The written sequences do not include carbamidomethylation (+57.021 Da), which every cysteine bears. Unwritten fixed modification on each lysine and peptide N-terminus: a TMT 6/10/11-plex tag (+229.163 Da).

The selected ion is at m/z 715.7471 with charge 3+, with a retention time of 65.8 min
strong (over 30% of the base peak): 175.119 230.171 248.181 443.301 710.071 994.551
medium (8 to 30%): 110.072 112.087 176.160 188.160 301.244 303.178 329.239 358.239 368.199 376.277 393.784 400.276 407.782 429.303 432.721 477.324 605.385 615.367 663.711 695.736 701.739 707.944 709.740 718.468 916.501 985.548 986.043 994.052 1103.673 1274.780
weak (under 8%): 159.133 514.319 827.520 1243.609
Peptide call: QKVAPLGEEFREGAR - 90%
PTMs: only the fixed ones
Elemental formula: C89[13C]8H159N25[15N]2O27
Theoretical neutral mass: 2144.2108 Da
Precursor mass error: +4.0 ppm
Explained intensity: 46%
Bond coverage: 6 of 14
Neutral mass: 2144.219 Da
Stretches of unproven order: Q1-V3, P5-E8, F10-E12, G13-A14
Assigned peaks:
| m/z | ion |
|---|---|
| 112.087 | imm(R-NH3) |
| 175.119 | y1 |
| 230.171 | tag ion |
| 303.178 | y3 |
| 368.199 | y6²⁺ |
| 407.782 | b3²⁺ |
| 432.721 | y7²⁺ |
| 443.301 | b4²⁺ |
| 709.740 | p-H2O³⁺ |
| 710.071 | p-NH3³⁺ |
| 1243.609 | y11-NH3 |
Further peaks fit a co-eluting peptide: VANTVIQTK (2+), giving y1 376.277, b2 400.276, y2 477.324, b3 514.319, y3 605.385, b4 615.367, y4 718.468, b6 827.520

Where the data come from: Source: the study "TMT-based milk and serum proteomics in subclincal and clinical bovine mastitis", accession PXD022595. Sampled organism(s): Bos taurus. Proteins were proteolysed with trypsin. Measured on Q Exactive.